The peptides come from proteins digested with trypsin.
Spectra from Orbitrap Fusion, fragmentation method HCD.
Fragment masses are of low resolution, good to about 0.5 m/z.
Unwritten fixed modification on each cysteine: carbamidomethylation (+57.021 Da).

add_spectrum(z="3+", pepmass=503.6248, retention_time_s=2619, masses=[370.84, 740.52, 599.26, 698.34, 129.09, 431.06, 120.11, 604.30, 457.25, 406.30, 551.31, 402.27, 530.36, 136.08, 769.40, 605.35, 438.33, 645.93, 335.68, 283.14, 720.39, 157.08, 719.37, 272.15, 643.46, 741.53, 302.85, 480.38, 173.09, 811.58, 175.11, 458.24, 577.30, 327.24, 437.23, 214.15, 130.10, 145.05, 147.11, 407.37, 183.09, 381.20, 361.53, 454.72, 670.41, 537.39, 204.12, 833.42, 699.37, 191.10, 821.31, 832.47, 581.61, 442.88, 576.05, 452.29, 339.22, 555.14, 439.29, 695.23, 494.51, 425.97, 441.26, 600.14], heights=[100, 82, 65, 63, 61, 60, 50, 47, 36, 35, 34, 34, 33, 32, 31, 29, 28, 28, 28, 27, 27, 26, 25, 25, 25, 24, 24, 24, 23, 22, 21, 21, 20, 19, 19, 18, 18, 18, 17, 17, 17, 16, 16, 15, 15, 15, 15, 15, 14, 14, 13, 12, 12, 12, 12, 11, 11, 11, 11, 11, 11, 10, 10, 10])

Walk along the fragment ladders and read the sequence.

Charge 3+ and m/z 503.6248 put the neutral mass of the precursor at 1507.853 Da.

y series, C-terminal residue first, counted from water plus a proton (19.018):
y1 147.11: +128.09 = K/Q
y2 204.12: +57.01 = G
y4 402.27: +198.15 = tentatively P + T, or V + V, order unknown
y5 530.36: +128.09 = K/Q
y6 643.46: +113.10 = L/I
y7 740.52: +97.06 = P
y8 811.58: +71.06 = A
From the last y ion to the whole peptide (MH+): 697.28 = unidentified residues

b series, N-terminal residue first, counted from a proton (1.007):
b? 599.26: +598.25 = unidentified residues
b? 698.34: +99.08 = V
b? 769.40: +71.06 = A

Sequence with mass gaps: (598.25 Da)VAPL(K/Q)(198.15 Da)G(K/Q). Leu and Ile weigh the same, so both are written L.

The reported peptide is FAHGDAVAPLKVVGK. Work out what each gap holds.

598.25: FAHGDA, 598.250 by calculation
198.15: VV, 198.137 by calculation
The peptide's calculated mass is 1507.851 Da.

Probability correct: 99%
Assignments: 120.11 is imm F, 129.09 is y1-H2O, 147.11 is y1, 191.10 is a2, 204.12 is y2, 370.84 is y7 2+, 402.27 is y4, 406.30 is y8 2+, 431.06 is y13 3+, 530.36 is y5, 577.30 is y12 2+, 599.26 is b6, 600.14 is b6 iso1, 604.30 is b12 2+, 643.46 is y6, 645.93 is y13 2+, 698.34 is b7, 699.37 is b7 iso1, 740.52 is y7, 741.53 is y7 iso1, 769.40 is b8, 811.58 is y8